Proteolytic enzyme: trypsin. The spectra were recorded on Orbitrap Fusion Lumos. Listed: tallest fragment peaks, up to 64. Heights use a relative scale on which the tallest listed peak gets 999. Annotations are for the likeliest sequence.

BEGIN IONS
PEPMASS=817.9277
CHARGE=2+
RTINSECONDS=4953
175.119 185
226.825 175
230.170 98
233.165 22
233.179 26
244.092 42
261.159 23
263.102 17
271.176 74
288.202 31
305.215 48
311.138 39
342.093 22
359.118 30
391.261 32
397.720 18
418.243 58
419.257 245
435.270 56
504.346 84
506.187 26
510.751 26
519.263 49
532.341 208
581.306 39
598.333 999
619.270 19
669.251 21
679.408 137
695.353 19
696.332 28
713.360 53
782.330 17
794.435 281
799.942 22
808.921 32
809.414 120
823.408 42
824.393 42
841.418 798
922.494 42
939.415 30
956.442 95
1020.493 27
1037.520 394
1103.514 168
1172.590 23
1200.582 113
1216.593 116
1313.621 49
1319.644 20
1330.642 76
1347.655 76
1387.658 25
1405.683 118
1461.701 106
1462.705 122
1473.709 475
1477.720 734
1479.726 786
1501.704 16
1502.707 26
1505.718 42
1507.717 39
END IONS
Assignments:
175.119 y1
288.202 y2
435.270 y3
598.333 y4
713.360 y5
841.418 y6
956.442 y7
1103.514 y8
1216.593 y9
419.257 b1
532.341 b2
679.408 b3
794.435 b4
922.494 b5
1037.520 b6
1200.582 b7
1347.655 b8
271.176 y2-NH3
418.243 y3-NH3
581.306 y4-NH3
695.353 y5-H2O
696.332 y5-NH3
823.408 y6-H2O
824.393 y6-NH3
939.415 y7-NH3
1020.493 b6-NH3
391.261 a1
504.346 a2
1172.590 a7
808.921 p-H2O 2+
809.414 p-NH3 2+
233.165 internal-IF-CO
244.092 internal-DQ
261.159 internal-IF
263.102 internal-FD
311.138 internal-YF
359.118 internal-DQD
506.187 internal-FDQD
305.215 tag ion
First choice: [TMTpro]-NIFDQDYFIR
How sure: 99%
Modified residues: a TMTpro tag on the N-terminus | Formula: C70[13C]7H112N16[15N]2O21 | Theoretical neutral mass: 1633.8425 Da | Mass error: -1.0 ppm | Explained intensity: 61% | Order not fixed by the main ion series: none